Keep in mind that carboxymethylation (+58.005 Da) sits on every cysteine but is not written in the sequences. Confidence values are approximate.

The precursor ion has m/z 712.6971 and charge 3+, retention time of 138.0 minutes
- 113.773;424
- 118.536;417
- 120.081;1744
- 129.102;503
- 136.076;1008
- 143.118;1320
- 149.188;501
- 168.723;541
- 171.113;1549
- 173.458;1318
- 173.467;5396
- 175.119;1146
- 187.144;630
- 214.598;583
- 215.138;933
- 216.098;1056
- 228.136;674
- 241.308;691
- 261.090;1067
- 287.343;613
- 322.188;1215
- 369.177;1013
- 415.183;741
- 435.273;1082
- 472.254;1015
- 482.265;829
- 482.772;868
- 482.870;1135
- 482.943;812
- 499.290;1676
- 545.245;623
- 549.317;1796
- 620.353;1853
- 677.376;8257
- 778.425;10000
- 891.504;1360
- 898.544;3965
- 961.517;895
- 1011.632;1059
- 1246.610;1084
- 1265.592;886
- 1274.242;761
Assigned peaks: 120.081 -> Imm-F, 143.118 -> a2, 171.113 -> b2, 175.119 -> y1, 187.144 -> internal IT-28, 215.138 -> internal IT, 216.098 -> internal TN, 228.136 -> internal NL, 261.090 -> internal CV, 322.188 -> y2, 369.177 -> b4-17, 435.273 -> y3, 482.265 -> b5-17, 499.290 -> b5, 549.317 -> y4, 620.353 -> y5, 677.376 -> y6, 778.425 -> y7, 891.504 -> y8, 961.517 -> y9-17, 1246.610 -> y13-18
Top hit: GITNLCVIGGDGSLTGANLFR
Match confidence: 0.50
Could also be: GITNLCVIGGDGSLTGANIFR 0.50
The sequence fits with Ile and with Leu.

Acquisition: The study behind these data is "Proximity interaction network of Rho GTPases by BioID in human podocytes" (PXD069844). Species: Homo sapiens. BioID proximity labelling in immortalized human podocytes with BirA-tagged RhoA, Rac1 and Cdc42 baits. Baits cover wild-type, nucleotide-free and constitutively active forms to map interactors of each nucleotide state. Sample details: material: immortalized podocytes, streptavidin pulldown; treatment: BioID bait Rac1; genotype: nucleotide-free mutant. Proteins were digested with trypsin. Measured on Orbitrap Fusion.